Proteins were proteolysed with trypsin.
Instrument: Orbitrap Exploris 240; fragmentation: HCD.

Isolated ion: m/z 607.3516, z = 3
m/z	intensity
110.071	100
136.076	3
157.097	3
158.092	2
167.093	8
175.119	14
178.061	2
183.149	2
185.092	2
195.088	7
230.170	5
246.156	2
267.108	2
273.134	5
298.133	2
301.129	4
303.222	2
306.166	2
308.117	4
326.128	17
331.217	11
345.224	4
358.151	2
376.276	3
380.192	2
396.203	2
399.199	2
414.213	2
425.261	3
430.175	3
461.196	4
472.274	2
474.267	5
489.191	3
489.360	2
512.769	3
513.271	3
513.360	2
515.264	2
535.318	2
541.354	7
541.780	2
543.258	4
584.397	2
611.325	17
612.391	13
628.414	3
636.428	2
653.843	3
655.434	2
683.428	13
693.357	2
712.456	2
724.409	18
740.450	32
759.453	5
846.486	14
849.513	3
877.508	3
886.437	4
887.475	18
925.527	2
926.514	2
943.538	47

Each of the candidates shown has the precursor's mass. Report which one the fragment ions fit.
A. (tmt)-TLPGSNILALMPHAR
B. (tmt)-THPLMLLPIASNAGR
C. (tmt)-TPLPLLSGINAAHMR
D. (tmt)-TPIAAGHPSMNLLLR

D fits best. Matched b and y ion counts: 4 for A, 3 for B, 3 for C and 13 for D.

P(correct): 0.99
Marked peaks: 175.119 [y1] | 628.414 [y5] | 759.453 [y6] | 846.486 [y7] | 943.538 [y8] | 472.274 [y8^2] | 331.217 [b1] | 541.354 [b3] | 612.391 [b4] | 683.428 [b5] | 740.450 [b6] | 877.508 [b7] | 653.843 [b11^2] | 158.092 [y1-17] | 925.527 [y8-18] | 926.514 [y8-17] | 303.222 [a1] | 513.360 [a3] | 584.397 [a4] | 655.434 [a5] | 712.456 [a6] | 849.513 [a7] | 157.097 [int. PS-28] | 167.093 [int. GH-28] | 185.092 [int. PS] | 195.088 [int. GH] | 430.175 [int. PSMN] | 543.258 [int. PSMNL] | 110.071 [immonium H] | 230.170 [tag ion]